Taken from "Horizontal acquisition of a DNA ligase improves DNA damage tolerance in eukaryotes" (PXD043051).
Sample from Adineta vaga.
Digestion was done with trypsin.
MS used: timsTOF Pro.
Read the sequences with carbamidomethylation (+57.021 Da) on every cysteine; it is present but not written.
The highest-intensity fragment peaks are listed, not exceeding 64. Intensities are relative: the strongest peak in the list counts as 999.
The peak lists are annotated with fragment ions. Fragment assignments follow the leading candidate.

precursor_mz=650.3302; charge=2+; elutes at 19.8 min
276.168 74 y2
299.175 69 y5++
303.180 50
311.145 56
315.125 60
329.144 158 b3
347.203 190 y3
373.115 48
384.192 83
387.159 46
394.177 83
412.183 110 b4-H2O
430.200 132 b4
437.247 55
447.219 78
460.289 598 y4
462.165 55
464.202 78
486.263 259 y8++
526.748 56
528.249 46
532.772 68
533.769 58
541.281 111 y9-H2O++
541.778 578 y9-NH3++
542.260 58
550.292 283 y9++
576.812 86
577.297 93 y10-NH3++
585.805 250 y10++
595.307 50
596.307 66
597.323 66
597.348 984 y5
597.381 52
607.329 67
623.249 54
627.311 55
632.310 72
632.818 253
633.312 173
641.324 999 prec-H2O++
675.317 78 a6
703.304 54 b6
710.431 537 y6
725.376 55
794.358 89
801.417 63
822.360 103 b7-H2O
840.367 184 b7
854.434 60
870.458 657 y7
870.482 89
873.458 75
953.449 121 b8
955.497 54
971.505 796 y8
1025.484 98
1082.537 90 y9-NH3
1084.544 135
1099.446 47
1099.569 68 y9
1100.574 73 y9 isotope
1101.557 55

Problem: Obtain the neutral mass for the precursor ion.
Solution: It is 1298.646 Da, since (m/z − 1.00728) × 2 gives that value.

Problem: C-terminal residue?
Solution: That is arginine (R).

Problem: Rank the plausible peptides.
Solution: EAQTCLHLATR
Match confidence: 99%
Lower-ranked matches: none

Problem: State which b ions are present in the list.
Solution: b3, b4, b6, b7 and b8.

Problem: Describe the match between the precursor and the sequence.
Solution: The mass error is +4.4 ppm, as the calculated m/z is 650.3273.

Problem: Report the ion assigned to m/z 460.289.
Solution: You are looking at y4 at m/z 460.289, which corresponds to the last 4 residues (LATR), charge 1+.

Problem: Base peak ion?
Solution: Peak m/z 641.324 -> prec-H2O++: the whole peptide after loss of water.